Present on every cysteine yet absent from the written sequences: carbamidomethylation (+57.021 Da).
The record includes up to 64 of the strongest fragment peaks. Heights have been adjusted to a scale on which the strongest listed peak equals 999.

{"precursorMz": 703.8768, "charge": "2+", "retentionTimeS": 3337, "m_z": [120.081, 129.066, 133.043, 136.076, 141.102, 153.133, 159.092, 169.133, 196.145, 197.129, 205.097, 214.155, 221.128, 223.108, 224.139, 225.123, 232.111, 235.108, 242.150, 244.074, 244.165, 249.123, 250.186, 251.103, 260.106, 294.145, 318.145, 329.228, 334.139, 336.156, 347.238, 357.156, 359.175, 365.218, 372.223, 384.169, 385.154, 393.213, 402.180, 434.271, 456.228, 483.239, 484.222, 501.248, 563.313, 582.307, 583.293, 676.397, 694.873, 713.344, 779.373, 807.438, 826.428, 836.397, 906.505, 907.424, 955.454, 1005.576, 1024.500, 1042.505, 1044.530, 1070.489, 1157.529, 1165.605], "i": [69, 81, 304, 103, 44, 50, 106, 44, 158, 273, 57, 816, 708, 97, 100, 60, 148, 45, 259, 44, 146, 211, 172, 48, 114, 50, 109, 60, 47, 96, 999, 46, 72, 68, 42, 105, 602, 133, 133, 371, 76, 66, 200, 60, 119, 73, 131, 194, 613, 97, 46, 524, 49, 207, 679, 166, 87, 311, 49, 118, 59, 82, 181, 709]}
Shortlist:
1. QICVVMLESPPK[Label:13C(6)] [near certain]
Modified residues: a heavy SILAC label on K12 | Elemental formula: C55[13C]6H105N15O18S2 | Bonds covered: 10 of 11 | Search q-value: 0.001 | Measured neutral mass: 1405.739 Da | Residues the ladder does not order: Q1-I2
Identified fragments: imm C(cam) at 133.043; y1 at 153.133; a2 at 214.155; b2-H2O at 224.139; b2-NH3 at 225.123; internal-CV-CO at 232.111; b2 at 242.150; y2 at 250.186; internal-CV at 260.106; y3-H2O at 329.228; y3 at 347.238; internal-CVV at 359.175; b3-H2O at 384.169; b3-NH3 at 385.154; b3 at 402.180; y4 at 434.271; b4-H2O at 483.239; b4-NH3 at 484.222; b4 at 501.248; y5 at 563.313; b5-H2O at 582.307; y6 at 676.397; precursor-H2O++ at 694.873; b6-H2O at 713.344; y7 at 807.438; b7-H2O at 826.428; y8 at 906.505; y9 at 1005.576; b9-H2O at 1042.505; y10 at 1165.605

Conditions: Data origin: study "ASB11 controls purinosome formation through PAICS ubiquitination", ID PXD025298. Origin (species): Homo sapiens. Sample details: material: kidney cells; treatment: proteasome inhibitor MG132; dose: 1 mM; time: 16 hours; medium: SILAC DMEM with 10% dialyzed fetal bovine serum; extract: K-ε-GG ubiquitin remnant peptide enrichment; method: SILAC (heavy Arg10/Lys6 vs light), Orbitrap Elite; silac mix: ASB11 overexpression (heavy) vs empty vector (light). Digestion was done with trypsin. The technique used to fragment the peptides was HCD.